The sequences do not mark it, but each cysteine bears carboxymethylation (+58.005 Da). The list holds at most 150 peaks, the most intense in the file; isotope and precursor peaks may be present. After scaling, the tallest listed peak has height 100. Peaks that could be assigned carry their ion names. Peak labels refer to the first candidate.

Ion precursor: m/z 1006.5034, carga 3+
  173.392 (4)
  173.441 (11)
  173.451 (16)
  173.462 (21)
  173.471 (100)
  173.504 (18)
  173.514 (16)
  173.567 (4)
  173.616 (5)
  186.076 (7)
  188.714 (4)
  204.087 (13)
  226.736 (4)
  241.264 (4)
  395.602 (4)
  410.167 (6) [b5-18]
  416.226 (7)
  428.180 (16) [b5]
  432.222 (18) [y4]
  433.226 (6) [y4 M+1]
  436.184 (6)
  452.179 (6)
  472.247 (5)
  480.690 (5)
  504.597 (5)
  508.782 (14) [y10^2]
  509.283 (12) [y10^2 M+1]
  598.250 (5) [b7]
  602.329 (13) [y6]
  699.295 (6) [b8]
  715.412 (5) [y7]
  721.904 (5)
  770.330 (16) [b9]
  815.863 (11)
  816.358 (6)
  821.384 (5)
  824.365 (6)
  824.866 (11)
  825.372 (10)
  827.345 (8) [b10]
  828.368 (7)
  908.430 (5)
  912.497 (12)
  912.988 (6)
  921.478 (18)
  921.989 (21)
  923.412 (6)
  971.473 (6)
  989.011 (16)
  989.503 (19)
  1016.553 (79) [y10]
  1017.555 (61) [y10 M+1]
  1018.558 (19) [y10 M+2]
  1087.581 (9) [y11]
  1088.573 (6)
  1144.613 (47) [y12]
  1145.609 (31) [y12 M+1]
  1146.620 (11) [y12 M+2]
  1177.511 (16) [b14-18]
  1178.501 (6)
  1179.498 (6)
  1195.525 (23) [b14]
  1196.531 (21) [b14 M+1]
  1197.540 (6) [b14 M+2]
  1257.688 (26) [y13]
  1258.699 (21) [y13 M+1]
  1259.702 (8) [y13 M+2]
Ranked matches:
* GPSGEP[Oxidation]GTAGPP[Oxidation]GTP[Oxidation]GPQGILGAPGFLGLP[Oxidation]GSR (prob. 35%)

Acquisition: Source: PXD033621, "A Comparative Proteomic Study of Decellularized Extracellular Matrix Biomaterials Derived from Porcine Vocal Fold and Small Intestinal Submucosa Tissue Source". Organism: Sus scrofa. Recorded for this sample: material: vocal fold; treatment: decellularized. The proteins were cleaved with trypsin. Instrument: Orbitrap Fusion.